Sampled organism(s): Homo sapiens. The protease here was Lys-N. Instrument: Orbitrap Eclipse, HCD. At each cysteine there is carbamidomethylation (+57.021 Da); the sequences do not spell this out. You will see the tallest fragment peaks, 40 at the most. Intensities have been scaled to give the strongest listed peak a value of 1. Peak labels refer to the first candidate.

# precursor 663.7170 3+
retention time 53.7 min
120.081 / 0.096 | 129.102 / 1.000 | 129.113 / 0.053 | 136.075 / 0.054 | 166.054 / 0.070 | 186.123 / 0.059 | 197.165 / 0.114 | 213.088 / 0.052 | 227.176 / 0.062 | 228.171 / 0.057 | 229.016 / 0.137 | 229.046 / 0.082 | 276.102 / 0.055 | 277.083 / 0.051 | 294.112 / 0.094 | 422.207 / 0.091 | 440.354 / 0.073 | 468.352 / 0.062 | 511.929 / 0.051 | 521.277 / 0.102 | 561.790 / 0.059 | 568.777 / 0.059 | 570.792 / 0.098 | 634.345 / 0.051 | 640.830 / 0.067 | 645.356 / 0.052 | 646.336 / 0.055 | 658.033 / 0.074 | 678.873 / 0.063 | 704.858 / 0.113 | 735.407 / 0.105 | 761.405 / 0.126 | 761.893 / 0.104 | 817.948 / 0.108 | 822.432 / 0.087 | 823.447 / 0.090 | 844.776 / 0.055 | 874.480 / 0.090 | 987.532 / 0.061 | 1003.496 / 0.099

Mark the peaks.
| m/z | ion |
|---|---|
| 166.05 | y1 |
| 294.11 | y2 |
| 422.21 | y3 |
| 521.28 | y4 |
| 735.41 | y6 |
| 822.43 | y7 |
| 640.83 | y12++ |
| 704.86 | y14++ |
| 761.41 | y15++ |
| 817.95 | y16++ |
| 874.48 | y17++ |
| 468.35 | b4 |
| 276.10 | y2-H2O |
| 277.08 | y2-NH3 |
| 658.03 | precursor-NH3+++ |

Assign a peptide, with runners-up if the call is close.
KLLLLGAGESGKSTIVKQM(ox) 0.99

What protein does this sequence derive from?
Guanine nucleotide-binding protein G(i) subunit alpha-3 (GNAI3, P08754), residues 35 to 53; number of other genes with the same peptide: 6.

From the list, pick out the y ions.
y1, y2, y3, y4, y6, y7, y12, y14, y15, y16 and y17.

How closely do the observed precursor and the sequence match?
The expected m/z is 663.7186, making the error -2.4 ppm.